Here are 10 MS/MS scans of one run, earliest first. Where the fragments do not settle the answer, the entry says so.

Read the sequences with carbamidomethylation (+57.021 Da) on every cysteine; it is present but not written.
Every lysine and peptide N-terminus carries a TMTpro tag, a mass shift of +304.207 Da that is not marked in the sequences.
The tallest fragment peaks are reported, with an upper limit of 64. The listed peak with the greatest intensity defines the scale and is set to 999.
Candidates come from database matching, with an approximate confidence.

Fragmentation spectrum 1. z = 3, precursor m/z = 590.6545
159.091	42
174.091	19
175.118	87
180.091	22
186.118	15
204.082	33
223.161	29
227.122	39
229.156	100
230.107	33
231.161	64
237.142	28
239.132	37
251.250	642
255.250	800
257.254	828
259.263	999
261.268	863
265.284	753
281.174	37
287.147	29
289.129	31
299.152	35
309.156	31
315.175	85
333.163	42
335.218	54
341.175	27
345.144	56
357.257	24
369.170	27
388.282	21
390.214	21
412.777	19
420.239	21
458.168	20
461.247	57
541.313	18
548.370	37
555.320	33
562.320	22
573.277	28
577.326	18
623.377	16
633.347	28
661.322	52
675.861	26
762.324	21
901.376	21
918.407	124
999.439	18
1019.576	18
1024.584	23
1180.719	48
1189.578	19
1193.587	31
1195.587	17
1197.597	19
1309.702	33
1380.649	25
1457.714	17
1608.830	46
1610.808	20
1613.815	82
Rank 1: DKPCAEAGSAR 90%
Error: +1.7 ppm | Explained intensity: 8% | Bond coverage: 6 of 10
Ion assignments:
* 918.407 = y9
* 175.118 = y1
* 315.175 = y3-H2O
* 461.247 = y5
* 661.322 = y7
* 1309.702 = b6
* 555.320 = b4²⁺
* 675.861 = y10²⁺
* 420.239 = b1
* 390.214 = y4
* 901.376 = y9-NH3

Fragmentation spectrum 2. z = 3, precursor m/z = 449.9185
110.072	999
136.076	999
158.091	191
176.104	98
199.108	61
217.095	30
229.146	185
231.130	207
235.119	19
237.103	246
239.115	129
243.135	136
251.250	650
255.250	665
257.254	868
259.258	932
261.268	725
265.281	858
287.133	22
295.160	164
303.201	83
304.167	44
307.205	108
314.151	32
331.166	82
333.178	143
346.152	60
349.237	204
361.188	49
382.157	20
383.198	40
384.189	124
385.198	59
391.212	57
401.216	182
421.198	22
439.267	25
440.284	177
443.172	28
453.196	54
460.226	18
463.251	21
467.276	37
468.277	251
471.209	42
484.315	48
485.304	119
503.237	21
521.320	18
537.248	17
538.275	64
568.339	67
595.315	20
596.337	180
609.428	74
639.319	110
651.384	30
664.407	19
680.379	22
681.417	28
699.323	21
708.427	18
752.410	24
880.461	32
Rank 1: YQITHPER 99%
Error: +5.1 ppm | Explained intensity: 32% | Bond coverage: 6 of 7 | Protein's organism: Cricetulus griseus
Ion assignments:
* 136.076 = imm. Y
* 110.072 = imm. H
* 468.277 = b1
* 158.091 = y1-NH3
* 401.216 = y3
* 596.337 = b2
* 440.284 = a1
* 384.189 = y3-NH3
* 639.319 = y5
* 568.339 = a2
* 538.275 = y4
* 304.167 = y2
* 383.198 = y3-H2O
* 880.461 = y7
* 681.417 = a3
* 752.410 = y6
* 287.133 = y2-NH3

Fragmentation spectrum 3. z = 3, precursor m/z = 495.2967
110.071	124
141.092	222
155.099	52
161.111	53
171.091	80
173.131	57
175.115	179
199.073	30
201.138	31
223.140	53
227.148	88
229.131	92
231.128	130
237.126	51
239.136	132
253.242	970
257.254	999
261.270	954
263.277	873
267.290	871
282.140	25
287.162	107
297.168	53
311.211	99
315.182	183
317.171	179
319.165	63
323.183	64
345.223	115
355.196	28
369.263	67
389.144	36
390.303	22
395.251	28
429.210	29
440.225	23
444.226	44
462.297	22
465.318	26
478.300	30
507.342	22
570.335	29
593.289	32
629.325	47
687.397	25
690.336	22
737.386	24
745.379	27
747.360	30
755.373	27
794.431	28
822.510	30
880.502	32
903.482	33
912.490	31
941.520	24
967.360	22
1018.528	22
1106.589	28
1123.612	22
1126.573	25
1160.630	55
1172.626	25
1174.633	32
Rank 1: KGETDIGR 90%
Error: +2.1 ppm | Explained intensity: 4% | Bond coverage: 4 of 7
Ion assignments:
* 345.223 = y3
* 369.263 = b1²⁺
* 747.360 = y7
* 570.335 = b5²⁺
* 462.297 = b3²⁺
* 690.336 = y6

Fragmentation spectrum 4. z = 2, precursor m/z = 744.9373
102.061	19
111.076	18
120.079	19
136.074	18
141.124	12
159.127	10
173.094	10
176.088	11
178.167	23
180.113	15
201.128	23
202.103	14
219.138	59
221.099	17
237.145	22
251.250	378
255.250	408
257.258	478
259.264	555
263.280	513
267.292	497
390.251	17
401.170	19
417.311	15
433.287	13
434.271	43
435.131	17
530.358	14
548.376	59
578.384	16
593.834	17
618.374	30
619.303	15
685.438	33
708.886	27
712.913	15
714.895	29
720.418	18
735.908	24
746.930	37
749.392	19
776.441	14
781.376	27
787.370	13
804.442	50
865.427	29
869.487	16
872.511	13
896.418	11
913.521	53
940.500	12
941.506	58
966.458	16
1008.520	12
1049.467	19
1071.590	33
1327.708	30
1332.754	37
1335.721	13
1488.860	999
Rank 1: IAEGEHPK 90%
Error: +0.5 ppm | Explained intensity: 5% | Bond coverage: 4 of 7
Ion assignments:
* 548.376 = y2
* 941.506 = b6
* 804.442 = b5
* 1071.590 = y7
* 685.438 = y3
* 618.374 = b3

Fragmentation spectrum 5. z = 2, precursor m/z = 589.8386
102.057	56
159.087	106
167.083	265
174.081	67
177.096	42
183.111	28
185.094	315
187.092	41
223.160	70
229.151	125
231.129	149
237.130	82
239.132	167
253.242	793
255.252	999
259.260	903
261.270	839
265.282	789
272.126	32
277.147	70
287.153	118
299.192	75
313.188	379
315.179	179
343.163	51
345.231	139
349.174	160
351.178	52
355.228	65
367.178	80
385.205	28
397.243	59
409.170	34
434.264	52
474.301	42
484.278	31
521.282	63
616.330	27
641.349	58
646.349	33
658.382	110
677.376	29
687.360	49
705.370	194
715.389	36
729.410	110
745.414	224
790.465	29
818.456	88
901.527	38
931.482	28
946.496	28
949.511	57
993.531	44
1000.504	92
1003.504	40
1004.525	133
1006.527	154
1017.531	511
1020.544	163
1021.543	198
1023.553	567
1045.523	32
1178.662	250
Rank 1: ESPSLVSR 90%
Error: -0.1 ppm | Explained intensity: 11% | Bond coverage: 4 of 7
Ion assignments:
* 1178.662 = prec
* 745.414 = y7
* 705.370 = b4
* 658.382 = y6
* 818.456 = b5
* 521.282 = b2
* 641.349 = y6-NH3
* 434.264 = b1
* 687.360 = b4-H2O
* 474.301 = y4
* 677.376 = a4

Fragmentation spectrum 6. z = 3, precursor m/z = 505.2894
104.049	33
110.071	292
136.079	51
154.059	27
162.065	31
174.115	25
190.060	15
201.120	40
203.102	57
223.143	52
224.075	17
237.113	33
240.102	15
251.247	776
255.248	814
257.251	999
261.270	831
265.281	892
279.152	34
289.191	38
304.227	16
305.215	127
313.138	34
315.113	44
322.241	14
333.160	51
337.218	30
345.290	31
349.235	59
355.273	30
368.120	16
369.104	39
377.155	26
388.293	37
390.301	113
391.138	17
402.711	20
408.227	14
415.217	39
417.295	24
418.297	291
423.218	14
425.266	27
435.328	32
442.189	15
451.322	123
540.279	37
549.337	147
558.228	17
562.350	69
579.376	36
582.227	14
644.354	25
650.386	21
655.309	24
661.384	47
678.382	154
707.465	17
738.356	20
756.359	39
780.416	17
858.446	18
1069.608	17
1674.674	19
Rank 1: IMEEQQK 90%
Error: -0.2 ppm | Explained intensity: 15% | Bond coverage: 5 of 6
Ion assignments:
* 418.297 = b1
* 678.382 = b3
* 549.337 = b2
* 305.215 = intact tag
* 451.322 = y1
* 390.301 = a1
* 562.350 = y2-NH3
* 579.376 = y2
* 650.386 = a3

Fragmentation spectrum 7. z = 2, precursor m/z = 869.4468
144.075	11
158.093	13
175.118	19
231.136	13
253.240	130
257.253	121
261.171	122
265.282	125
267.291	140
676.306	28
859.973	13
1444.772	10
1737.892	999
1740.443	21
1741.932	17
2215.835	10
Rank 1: LLVSTEDGNENSR 60%; other 40%
Ion assignments:
* 1737.892 = prec
* 676.306 = y6
* 175.118 = y1
* 158.093 = y1-NH3

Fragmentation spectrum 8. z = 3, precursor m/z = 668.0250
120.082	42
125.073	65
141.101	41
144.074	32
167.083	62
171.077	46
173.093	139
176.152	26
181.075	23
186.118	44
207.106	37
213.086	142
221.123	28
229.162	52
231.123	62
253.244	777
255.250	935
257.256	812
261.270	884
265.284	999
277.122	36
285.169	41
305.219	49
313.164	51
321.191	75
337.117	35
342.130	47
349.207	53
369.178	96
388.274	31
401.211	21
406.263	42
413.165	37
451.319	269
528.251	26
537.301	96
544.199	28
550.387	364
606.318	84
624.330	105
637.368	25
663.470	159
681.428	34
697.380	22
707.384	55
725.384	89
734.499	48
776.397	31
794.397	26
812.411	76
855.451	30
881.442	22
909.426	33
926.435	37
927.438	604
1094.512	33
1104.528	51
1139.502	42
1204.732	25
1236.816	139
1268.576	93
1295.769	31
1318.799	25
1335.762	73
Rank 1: TMSTSDPDEALVK 99%
Error: -2.7 ppm | Explained intensity: 26% | Bond coverage: 11 of 12 | Protein's organism: Cricetulus griseus
Ion assignments:
* 927.438 = b6
* 550.387 = y2
* 451.319 = y1
* 663.470 = y3
* 624.330 = b3
* 537.301 = b2
* 1268.576 = b9
* 725.384 = b4
* 606.318 = b3-H2O
* 812.411 = b5
* 734.499 = y4
* 342.130 = internal PDE
* 406.263 = b1
* 1139.502 = b8
* 413.165 = internal PDEA
* 909.426 = b6-H2O
* 794.397 = b5-H2O
* 697.380 = a4

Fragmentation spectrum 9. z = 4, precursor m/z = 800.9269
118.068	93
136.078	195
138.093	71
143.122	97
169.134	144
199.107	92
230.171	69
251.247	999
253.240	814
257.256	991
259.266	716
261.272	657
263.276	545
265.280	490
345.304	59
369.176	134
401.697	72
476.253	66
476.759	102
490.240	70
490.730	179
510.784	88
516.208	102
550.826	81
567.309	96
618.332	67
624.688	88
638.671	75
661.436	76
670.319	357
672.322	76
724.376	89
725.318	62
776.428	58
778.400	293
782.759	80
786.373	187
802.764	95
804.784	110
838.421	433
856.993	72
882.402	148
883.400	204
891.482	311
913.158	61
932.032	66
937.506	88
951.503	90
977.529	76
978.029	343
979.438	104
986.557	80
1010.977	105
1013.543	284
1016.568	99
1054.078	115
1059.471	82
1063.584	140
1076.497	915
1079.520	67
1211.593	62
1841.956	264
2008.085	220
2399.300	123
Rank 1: SSSTGNLLDKDDLAVPPPDYGTSSR 90%
Error: +9.1 ppm | Explained intensity: 30% | Bond coverage: 10 of 24
Ion assignments:
* 1076.497 = y10
* 838.421 = b6
* 670.319 = y6
* 978.029 = b13²⁺
* 1013.543 = b14²⁺
* 1841.956 = b12
* 2008.085 = b14-H2O
* 136.078 = imm. Y
* 786.373 = y15-H2O²⁺
* 882.402 = y8
* 2399.300 = b18-NH3
* 1054.078 = b15-H2O²⁺
* 979.438 = y9
* 951.503 = b7
* 724.376 = b5
* 1059.471 = y10-NH3

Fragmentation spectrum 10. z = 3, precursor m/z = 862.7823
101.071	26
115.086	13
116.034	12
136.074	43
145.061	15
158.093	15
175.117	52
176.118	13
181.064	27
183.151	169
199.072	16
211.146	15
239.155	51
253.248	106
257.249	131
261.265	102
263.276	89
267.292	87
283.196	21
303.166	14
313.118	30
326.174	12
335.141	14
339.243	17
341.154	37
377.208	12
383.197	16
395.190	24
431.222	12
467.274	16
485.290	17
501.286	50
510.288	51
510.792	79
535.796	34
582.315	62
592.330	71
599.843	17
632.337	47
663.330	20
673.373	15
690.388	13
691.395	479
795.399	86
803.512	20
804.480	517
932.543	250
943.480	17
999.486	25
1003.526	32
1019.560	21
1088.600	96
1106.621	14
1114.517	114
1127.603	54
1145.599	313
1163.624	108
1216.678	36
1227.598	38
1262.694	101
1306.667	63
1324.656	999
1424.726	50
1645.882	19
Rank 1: ASEVLQSSGVPIDGFYTQEVR 99%
Error: -1.8 ppm | Explained intensity: 64% | Bond coverage: 13 of 20 | Protein's organism: Cricetulus griseus
Ion assignments:
* 1324.656 = y11
* 804.480 = b5
* 691.395 = b4
* 932.543 = b6
* 183.151 = internal PI-CO
* 1114.517 = y9
* 1163.624 = b9
* 1262.694 = b10
* 1088.600 = b8-H2O
* 795.399 = y6
* 592.330 = b3
* 175.117 = y1
* 632.337 = y5
* 136.074 = imm. Y
* 1227.598 = y10
* 101.071 = imm. Q
* 999.486 = y8
* 1019.560 = b7
* 145.061 = internal SG
* 158.093 = y1-NH3
* 211.146 = internal PI
* 176.118 = y1 iso1
* 326.174 = internal PID

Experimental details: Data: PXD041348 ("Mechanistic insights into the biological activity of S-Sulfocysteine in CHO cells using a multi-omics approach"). The sample was obtained from Cricetulus griseus. Sample details: run type: fraction series; strain: CHO-K1 GS; material: cells; extract: tryptic peptides, high pH reversed-phase fraction; fraction: fraction 2. Protein digestion was performed with trypsin. The mass spectrometer was timsTOF Pro.